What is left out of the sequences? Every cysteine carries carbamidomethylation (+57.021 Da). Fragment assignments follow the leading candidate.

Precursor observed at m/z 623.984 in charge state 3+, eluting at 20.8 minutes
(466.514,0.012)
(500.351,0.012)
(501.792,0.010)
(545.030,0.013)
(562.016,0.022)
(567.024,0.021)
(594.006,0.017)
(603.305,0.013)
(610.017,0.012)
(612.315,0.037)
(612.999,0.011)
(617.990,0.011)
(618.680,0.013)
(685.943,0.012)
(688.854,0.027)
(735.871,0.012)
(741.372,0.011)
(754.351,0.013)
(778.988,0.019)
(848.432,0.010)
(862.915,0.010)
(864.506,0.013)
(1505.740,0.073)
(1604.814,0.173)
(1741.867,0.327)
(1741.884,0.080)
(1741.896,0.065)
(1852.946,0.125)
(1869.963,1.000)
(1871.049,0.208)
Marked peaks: 688.854 (y13++), 1505.740 (y14 +E), 1604.814 (y15 +V), 1741.867 (y16 +H), 848.432 (b16++), 617.990 (p-H2O+++), 1869.963 (p)
Suggested sequence: KHVEEAVRDLSGEASSR
Probability correct: 90%
Runners-up: -
Explained intensity: 68%; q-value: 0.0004; Stretches of unproven order: E5-S16

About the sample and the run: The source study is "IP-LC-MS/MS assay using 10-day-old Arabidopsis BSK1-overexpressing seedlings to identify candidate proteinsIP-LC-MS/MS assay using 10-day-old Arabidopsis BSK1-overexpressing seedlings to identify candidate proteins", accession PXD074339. Origin (species): Arabidopsis thaliana. The digest was prepared with trypsin. How were the spectra acquired? On timsTOF Pro, using CID.